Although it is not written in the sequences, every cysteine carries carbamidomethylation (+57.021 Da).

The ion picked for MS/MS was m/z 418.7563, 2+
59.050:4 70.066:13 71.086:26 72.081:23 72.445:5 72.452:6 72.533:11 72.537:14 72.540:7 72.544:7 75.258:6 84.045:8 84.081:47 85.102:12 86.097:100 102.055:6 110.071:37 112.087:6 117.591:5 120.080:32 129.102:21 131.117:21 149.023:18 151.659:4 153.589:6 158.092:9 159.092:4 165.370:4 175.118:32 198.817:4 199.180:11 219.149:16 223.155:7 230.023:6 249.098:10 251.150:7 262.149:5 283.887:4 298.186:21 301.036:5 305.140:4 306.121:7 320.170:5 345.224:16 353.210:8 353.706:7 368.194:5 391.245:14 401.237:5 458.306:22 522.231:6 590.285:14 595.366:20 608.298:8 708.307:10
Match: LQHLAVR (prob. 95%)
Elemental formula: C37H65N13O9
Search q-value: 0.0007
Protein's organism: Nitrospira moscoviensis
Measured neutral mass: 835.498 Da
Order not shown by the fragments: L1-Q2, A5-V6
Peak labels:
72.081	Imm-V
84.045	Imm-Q-NH3
86.097	Imm-L/I
110.071	Imm-H
112.087	Imm-R-NH3
158.092	y1-NH3
175.118	y1
298.186	y5(2+)
345.224	y3
353.706	y6-NH3(2+)
458.306	y4
595.366	y5

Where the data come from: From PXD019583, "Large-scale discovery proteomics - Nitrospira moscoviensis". Sample organism: Nitrospira moscoviensis. Protease: trypsin. Analysis was carried out on Q Exactive.